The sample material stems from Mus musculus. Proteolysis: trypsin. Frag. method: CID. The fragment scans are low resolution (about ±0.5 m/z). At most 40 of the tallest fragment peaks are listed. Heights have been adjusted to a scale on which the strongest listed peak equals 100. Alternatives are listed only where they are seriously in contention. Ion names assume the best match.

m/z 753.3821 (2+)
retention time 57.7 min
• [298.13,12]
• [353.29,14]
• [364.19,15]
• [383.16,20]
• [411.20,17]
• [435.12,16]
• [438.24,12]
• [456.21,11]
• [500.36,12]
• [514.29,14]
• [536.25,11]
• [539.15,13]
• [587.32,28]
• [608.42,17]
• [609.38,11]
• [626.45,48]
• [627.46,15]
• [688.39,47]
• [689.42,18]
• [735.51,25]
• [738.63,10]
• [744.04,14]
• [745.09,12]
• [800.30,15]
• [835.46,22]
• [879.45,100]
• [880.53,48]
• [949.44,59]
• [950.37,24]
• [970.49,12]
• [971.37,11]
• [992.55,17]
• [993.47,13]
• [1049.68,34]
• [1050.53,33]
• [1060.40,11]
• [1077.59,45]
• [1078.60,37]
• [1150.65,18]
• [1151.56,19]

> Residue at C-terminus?
That is lysine (K).

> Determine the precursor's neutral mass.
1504.750 Da, found by subtracting 1.00728 from the m/z and multiplying the difference by 2.

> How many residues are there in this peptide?
Number of residues: 13.

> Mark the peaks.
y3 +ISK[Label:13C(6)] 353.29 | y4 +F 500.36 | y5 +S 587.32 | y6 +T 688.39 | y7 +F 835.46 | y8 +N 949.44 | y9 +Q 1077.59 | b3-H2O 298.13 | b4-H2O 411.20 | b7-H2O 800.30 | b5-H2O or y9^2 539.15 | y6 13C 689.42 | y8 13C 950.37 | y9 13C 1078.60

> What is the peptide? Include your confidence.
EADIQNFTSFISK[Label:13C(6)]
Confidence: 0.99

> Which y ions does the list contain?
y3, y4, y5, y6, y7, y8 and y9.

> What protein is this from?
Enoyl-CoA delta isomerase 1, mitochondrial (Eci1, P42125), residues 258 to 270.

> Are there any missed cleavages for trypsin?
There are none.

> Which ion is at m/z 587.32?
The peak at m/z 587.32 is assigned to y5, which represents the last 5 residues (SFISK), charge 1+.